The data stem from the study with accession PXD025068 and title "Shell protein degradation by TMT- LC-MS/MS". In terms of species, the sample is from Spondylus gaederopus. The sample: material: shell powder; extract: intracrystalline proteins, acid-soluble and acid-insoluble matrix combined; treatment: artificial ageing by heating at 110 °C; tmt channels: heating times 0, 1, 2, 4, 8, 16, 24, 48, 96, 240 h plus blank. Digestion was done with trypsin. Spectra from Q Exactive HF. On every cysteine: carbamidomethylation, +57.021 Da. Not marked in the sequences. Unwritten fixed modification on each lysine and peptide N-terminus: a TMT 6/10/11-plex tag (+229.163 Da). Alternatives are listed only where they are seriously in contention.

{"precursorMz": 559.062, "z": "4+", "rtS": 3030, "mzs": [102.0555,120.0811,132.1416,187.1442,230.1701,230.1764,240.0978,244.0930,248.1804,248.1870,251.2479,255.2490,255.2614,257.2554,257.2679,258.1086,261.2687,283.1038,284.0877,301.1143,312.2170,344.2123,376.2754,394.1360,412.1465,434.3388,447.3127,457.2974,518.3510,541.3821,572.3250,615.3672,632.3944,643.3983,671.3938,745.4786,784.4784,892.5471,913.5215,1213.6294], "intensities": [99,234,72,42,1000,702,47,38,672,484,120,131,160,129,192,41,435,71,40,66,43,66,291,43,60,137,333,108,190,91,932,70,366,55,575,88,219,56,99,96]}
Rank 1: NIDVLEGNEQFINAAK
Assignment confidence: near certain, 99%
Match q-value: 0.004
Protein: Trypsin (P00761)
Cleavage: one end was not made by the enzyme
Stretches of unproven order: G7-E9
Assignments: y1 +K = 376.2754, y2 +A = 447.3127, y3 +A = 518.3510, y4 +N = 632.3944, y5 +I = 745.4786, y6 +F = 892.5471, b1 +N = 344.2123, b2 +I = 457.2974, b3 +D = 572.3250, b4 +V = 671.3938, b5 +L = 784.4784, b6 +E = 913.5215, b9 +GNE = 1213.6294, y4-NH3 = 615.3672, a4 = 643.3983, internal-EQ-H2O = 240.0978, internal-NE = 244.0930, internal-EQ = 258.1086, internal-EGN-H2O = 283.1038, internal-EGN = 301.1143, imm. E = 102.0555, imm. F = 120.0811, whole tag = 230.1701